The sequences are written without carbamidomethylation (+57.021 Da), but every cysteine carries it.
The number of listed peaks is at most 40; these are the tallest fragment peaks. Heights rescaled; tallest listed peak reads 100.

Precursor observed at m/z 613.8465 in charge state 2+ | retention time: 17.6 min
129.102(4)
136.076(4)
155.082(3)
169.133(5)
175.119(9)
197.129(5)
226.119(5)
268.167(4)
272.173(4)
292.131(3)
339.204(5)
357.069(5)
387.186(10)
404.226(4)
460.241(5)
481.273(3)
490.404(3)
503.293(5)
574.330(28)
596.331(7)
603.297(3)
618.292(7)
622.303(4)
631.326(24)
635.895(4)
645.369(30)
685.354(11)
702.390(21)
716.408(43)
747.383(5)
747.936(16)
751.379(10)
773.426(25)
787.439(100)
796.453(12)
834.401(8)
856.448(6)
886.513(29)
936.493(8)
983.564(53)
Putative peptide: ATAPVAAAAVAASR (confident, 99%)
Modified residues: none
Chemical formula: C52H91N17O17
Matched intensity: 61%
Bonds covered: 9 of 13
Source protein: MI domain-containing protein (CHLRE_17g696250v5, A0A2K3CNL9)
Position in protein: 1534-1547
Measured neutral mass: 1225.678 Da
Stretches of unproven order: A1-A3, A11-S13
Ions assigned: 175.119 y1+, 404.226 y4+, 503.293 y5+, 574.330 y6+, 645.369 y7+, 716.408 y8+, 787.439 y9+, 886.513 y10+, 983.564 y11+, 155.082 b2-H2O+, 226.119 b3-H2O+, 169.133 internal-PV-CO, 197.129 internal-PV, 268.167 internal-APV, 339.204 internal-APVA

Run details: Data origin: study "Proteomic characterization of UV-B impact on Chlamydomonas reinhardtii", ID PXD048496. The sample material stems from Chlamydomonas reinhardtii. Sample conditions: material: cells, membrane-enriched pellet; treatment: UV-B; time: 16 h; medium: High Salt Medium. Digestion: trypsin. The peptides were measured on Q Exactive HF.